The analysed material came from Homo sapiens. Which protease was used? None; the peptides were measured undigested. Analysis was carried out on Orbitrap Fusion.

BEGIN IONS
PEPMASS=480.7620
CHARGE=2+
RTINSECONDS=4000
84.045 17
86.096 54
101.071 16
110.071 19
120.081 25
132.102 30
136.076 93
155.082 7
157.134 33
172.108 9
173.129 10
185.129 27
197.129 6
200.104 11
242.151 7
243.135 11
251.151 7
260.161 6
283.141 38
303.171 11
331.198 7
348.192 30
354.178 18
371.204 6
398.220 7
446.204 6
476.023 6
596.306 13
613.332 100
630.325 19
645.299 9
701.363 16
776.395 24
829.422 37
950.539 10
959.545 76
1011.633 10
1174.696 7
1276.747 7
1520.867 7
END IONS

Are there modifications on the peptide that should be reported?
Negative.

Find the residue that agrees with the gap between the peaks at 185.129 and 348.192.
Difference 163.063, in line with tyrosine (Y) (residue mass 163.063).

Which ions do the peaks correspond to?
132.102: y1
260.161: y2
331.198: y3
613.332: y6
776.395: y7
185.129: b2
348.192: b3
630.325: b6
701.363: b7
829.422: b8
242.151: y2-H2O
243.135: y2-NH3
596.306: y6-NH3
157.134: a2
155.082: int. PG
172.108: int. QA-CO
200.104: int. QA
283.141: int. PGQ
354.178: int. PGQA
446.204: int. YPGQ
84.045: imm(Q-NH3)
86.096: imm(L/I)
101.071: imm(Q)
136.076: imm(Y)

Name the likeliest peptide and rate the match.
ALYPGQAQL [99%]

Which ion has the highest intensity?
At m/z 613.332 the ion is y6, which denotes the last 6 residues (PGQAQL), charge 1+.

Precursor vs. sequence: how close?
Taking 480.7611 as the calculated m/z, the error equals +1.9 ppm.

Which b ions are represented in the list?
b2, b3, b6, b7 and b8.